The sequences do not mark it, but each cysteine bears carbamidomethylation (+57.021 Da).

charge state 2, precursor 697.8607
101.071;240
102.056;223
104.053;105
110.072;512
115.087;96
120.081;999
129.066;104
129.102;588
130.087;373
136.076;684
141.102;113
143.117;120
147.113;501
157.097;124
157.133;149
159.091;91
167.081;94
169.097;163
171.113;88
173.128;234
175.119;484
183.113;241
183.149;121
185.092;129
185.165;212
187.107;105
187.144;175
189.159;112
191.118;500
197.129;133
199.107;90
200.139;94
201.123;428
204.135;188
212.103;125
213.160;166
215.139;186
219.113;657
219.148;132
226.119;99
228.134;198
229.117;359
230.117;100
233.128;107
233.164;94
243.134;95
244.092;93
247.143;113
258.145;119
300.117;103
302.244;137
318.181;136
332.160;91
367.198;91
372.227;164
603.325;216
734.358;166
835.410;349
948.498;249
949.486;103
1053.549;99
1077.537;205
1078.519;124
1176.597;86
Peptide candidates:
* AFVELTMSNNIR [99%]
Modifications: none; Precursor mass error: +3.2 ppm; Share of listed intensity explained: 32%; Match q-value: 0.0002; Source protein: Solute carrier family 12 member 9 (CELE_T04B8.5, O44846); Residues: 650-661; Species: Caenorhabditis elegans; Neutral mass: 1393.707 Da; Residues the ladder does not order: A1-F2, S8-I11
Fragment assignments: 120.081 (imm F) | 219.113 (b2) | 191.118 (a2) | 175.119 (y1) | 835.410 (y7) | 948.498 (y8) | 102.056 (imm E) | 603.325 (y5) | 1077.537 (y9) | 734.358 (y6) | 318.181 (b3) | 104.053 (imm M) | 1176.597 (y10)

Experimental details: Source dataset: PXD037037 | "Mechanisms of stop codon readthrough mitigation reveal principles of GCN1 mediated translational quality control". Organisms in this study: Caenorhabditis elegans and Homo sapiens. Enzyme: trypsin. Instrument used: Q Exactive HF. Fragmentation used: HCD.